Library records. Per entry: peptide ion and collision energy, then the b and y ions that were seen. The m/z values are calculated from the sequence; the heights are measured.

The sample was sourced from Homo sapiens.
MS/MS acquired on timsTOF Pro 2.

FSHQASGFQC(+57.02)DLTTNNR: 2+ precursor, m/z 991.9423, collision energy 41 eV
289.162(35%) <y2>;372.167(7%) <b3>;500.225(7%) <b4>;504.252(7%) <y4>;571.262(17%) <b5>
605.300(27%) <y5>;658.294(29%) <b6>;718.384(22%) <y6>;833.411(19%) <y7>;862.384(13%) <b8>
993.442(100%) <y8>;1121.500(7%) <y9>;1412.622(22%) <y12>

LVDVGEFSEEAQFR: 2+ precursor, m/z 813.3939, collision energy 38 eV
213.160(21%) <b2>;322.187(36%) <y2>;328.187(100%) <b3>;427.255(36%) <b4>;450.246(23%) <y3>
484.277(12%) <b5>;521.283(23%) <y4>;613.319(5%) <b6>;650.326(28%) <y5>;760.388(9%) <b7>
779.368(17%) <y6>;847.420(4%) <b8>;866.400(21%) <y7>;1013.469(31%) <y8>;1199.533(25%) <y10>
1413.628(11%) <y12>

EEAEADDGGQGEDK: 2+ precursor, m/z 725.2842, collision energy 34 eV
330.130(47%) <b3>;448.204(62%) <y4>;459.172(42%) <b4>;530.209(82%) <b5>;633.284(18%) <y6>
645.236(45%) <b6>;690.305(18%) <y7>;760.263(87%) <b7>;805.332(62%) <y8>;920.359(100%) <y9>
991.396(36%) <y10>;1120.439(18%) <y11>;1191.476(18%) <y12>

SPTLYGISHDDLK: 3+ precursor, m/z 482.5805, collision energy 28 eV
260.197(68%) <y2>;357.674(38%) <y6²⁺>;375.224(15%) <y3>;442.727(62%) <y8²⁺>;490.251(70%) <y4>
524.259(89%) <y9²⁺>;619.309(65%) <b6>;627.310(33%) <y5>;631.325(100%) <y11²⁺>;714.342(58%) <y6>
827.426(15%) <y7>;884.447(15%) <y8>;1047.510(52%) <y9>;1261.642(38%) <y11>

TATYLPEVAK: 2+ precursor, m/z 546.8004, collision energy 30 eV
218.150(45%) <y2>;274.140(42%) <b3>;317.218(57%) <y3>;437.203(22%) <b4>;446.261(27%) <y4>
543.314(83%) <y5>;656.398(100%) <y6>;819.461(47%) <y7>;920.509(44%) <y8>;946.488(11%) <b9>
991.546(48%) <y9>

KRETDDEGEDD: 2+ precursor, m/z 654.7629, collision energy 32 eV
249.072(18%) <y2>;435.136(68%) <y4>;515.294(23%) <b4>;564.178(41%) <y5>;630.321(23%) <b5>
745.348(100%) <b6>;874.390(43%) <b7>;1060.454(20%) <b9>;1175.481(54%) <b10>